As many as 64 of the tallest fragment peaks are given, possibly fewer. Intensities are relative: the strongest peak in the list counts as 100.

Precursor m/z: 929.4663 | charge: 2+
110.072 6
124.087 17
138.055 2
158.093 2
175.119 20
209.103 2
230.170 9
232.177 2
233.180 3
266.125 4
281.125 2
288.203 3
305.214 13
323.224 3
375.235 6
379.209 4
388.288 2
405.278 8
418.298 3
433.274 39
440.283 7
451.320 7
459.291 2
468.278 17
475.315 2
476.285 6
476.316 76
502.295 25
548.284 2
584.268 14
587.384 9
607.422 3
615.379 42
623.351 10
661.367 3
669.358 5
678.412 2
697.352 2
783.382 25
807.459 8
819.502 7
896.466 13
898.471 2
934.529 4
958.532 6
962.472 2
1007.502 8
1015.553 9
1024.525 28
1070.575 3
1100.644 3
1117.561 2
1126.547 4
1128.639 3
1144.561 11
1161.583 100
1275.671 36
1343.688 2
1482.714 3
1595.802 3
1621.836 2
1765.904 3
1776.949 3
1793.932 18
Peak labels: 175.12 = y1 | 288.20 = y2 | 375.24 = y3 | 476.29 = y4 | 623.35 = y5 | 783.38 = y6 | 896.47 = y7 | 1024.53 = y8 | 1161.58 = y9 | 433.27 = b1 | 584.27 = b2 | 697.35 = b3 | 962.47 = b5 | 158.09 = y1-NH3 | 1007.50 = y8-NH3 | 1144.56 = y9-NH3 | 405.28 = a1 | 669.36 = a3 | 266.13 = internal-HQ | 379.21 = internal-IHQ | 110.07 = imm H | 305.21 = cleaved tag
Rank 1: [+304.2071]-QC[+47.9847]IHQLC[+57.0215]FTSLR (prob. 0.90)
Formula: C72[13C]7H129N21[15N]2O24S2; Calculated monoisotopic mass: 1856.9198 Da; Error: -0.9 ppm; Share of listed intensity explained: 47%; Bonds covered: 11 of 11; Source protein: Microfibrillar-associated protein 5 (MFAP5, Q13361); Residues: 103-114; Organism: Homo sapiens; Precursor neutral mass: 1856.918 Da

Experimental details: The biological material was derived from Homo sapiens. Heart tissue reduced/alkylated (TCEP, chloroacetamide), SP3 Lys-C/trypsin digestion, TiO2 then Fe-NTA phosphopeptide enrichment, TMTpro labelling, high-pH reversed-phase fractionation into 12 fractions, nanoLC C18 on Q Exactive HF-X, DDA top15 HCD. The digesting enzyme was trypsin. Spectrometer: Q Exactive HF-X. Processing: isotope clusters collapsed and converted to charge 1; other peaks left as measured.